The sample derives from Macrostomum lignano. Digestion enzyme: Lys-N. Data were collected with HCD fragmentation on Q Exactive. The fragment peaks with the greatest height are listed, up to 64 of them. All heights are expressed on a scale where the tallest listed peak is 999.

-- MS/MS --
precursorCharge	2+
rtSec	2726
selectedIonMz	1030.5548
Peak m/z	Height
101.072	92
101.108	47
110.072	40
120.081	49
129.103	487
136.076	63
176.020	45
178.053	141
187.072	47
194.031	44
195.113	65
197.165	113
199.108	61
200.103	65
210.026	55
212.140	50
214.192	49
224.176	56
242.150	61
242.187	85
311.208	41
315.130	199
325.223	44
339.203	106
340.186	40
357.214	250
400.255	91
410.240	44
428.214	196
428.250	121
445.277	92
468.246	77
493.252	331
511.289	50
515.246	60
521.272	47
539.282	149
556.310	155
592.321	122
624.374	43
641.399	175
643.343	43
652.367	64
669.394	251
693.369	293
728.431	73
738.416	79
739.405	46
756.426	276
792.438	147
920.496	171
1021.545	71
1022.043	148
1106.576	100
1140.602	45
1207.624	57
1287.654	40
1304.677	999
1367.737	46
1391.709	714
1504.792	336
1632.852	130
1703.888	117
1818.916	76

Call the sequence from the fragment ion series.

Precursor m/z 1030.5548, charge 2+, neutral mass 2059.095 Da.

From a start of water plus a proton (19.018), the y ions read from the C-terminal end:
y? 493.252: +474.234 = a gap of unknown composition
y? 592.321: +99.069 = V
y? 693.369: +101.048 = T
y? 792.438: +99.069 = V
y? 920.496: +128.058 = Q
y? 1106.576: +186.080 = W
y? 1207.624: +101.048 = T
y? 1304.677: +97.053 = P
y? 1391.709: +87.032 = S
y? 1504.792: +113.083 = L/I
y? 1632.852: +128.060 = Q
y? 1703.888: +71.036 = A
y? 1818.916: +115.028 = D
Gap between the last y ion and the whole peptide (MH+): 241.19 = maybe K + L/I; order not shown

Stepping through the b ions from the N-terminus, beginning from a proton (1.007):
b2 242.187: +241.180 = maybe K + L/I; order not shown
b3 357.214: +115.027 = D
b4 428.250: +71.036 = A
b5 556.310: +128.060 = Q
b6 669.394: +113.084 = L/I
b7 756.426: +87.032 = S
b? 1140.602: +384.176 = a gap of unknown composition
b? 1367.737: +227.135 = maybe A + R, or L/I + N, or Q + V; order not shown

So far the sequence reads <gap 241.180>DAQLSPTWQVTV<gap 474.234>, with masses in place of the unread parts. Read L as L or I.

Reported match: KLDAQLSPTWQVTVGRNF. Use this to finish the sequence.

241.180 Da is KL, whose residues add up to 241.179.
474.234 Da is GRNF, whose residues add up to 474.234.
The whole peptide comes to 2059.085 Da, against 2059.095 measured.

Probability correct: 99%
Fragment ions: 101.072 (imm(Q)) | 101.108 (a1) | 120.081 (imm(F)) | 187.072 (DA internal) | 199.108 (PT internal) | 200.103 (AQ internal) | 214.192 (a2) | 224.176 (b2-H2O) | 242.150 (QL internal) | 242.187 (b2) | 315.130 (DAQ internal) | 339.203 (b3-H2O) | 340.186 (b3-NH3) | 357.214 (b3) | 400.255 (a4) | 410.240 (b4-H2O) | 428.214 (LDAQ internal) | 428.250 (b4) | 493.252 (y4) | 539.282 (b5-NH3) | 556.310 (b5) | 592.321 (y5) | 641.399 (a6) | 652.367 (b6-NH3) | 669.394 (b6) | 693.369 (y6) | 728.431 (a7) | 738.416 (b7-H2O) | 739.405 (b7-NH3) | 756.426 (b7) | 792.438 (y7) | 920.496 (y8) | 1021.545 (precursor-H2O 2+) | 1022.043 (precursor-NH3 2+) | 1106.576 (y9) | 1140.602 (b10) | 1207.624 (y10) | 1287.654 (y11-NH3) | 1304.677 (y11) | 1367.737 (b12) | 1391.709 (y12) | 1504.792 (y13) | 1632.852 (y14) | 1703.888 (y15) | 1818.916 (y16)